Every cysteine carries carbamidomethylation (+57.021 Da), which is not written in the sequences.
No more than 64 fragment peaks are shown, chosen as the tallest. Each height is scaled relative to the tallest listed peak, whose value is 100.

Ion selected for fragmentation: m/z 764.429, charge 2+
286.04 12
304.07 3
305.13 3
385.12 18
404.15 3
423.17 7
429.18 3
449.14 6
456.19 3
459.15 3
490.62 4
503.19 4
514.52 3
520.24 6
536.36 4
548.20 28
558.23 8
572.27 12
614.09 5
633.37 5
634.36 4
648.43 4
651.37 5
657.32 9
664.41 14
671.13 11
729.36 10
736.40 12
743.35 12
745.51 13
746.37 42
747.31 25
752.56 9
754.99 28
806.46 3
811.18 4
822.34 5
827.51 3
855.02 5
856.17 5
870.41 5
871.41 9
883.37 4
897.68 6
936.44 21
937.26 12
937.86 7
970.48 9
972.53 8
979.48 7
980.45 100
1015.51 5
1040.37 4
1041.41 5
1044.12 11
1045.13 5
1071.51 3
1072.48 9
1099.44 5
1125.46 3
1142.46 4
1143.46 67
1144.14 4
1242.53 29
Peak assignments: {"429.18": "y3 +FTR(+6.02)", "558.23": "y4 +E", "657.32": "y5 +V", "883.37": "y7 +IL", "980.45": "y8 +P", "1143.46": "y9 +Y", "572.27": "y9²⁺", "1242.53": "y10 +V", "286.04": "b3 +DAV", "385.12": "b4 +V", "548.20": "b5 +Y", "871.41": "b8 +PIL", "970.48": "b9 +V", "1099.44": "b10 +E", "1125.46": "y9-H2O", "520.24": "a5", "1071.51": "a10"}
Proposed peptides:
- DAVVYPILVEFTR(+6.02) (99%)
Molecular formula: C66[13C]6H112N16O20
Monoisotopic mass: 1526.8440 Da
Matched intensity: 46%
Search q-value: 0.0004
Precursor neutral mass: 1526.843 Da
Residues the ladder does not order: D1-V3, F11-R13

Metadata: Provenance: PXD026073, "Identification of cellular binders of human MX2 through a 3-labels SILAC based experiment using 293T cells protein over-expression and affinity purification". The specimen is from Homo sapiens. Recorded for this sample: strain: 293T; material: cell lysate; extract: streptavidin affinity purification. Cleavage enzyme: trypsin. Instrument: LTQ Orbitrap Velos. Expect fragment mass errors of up to 0.5 m/z.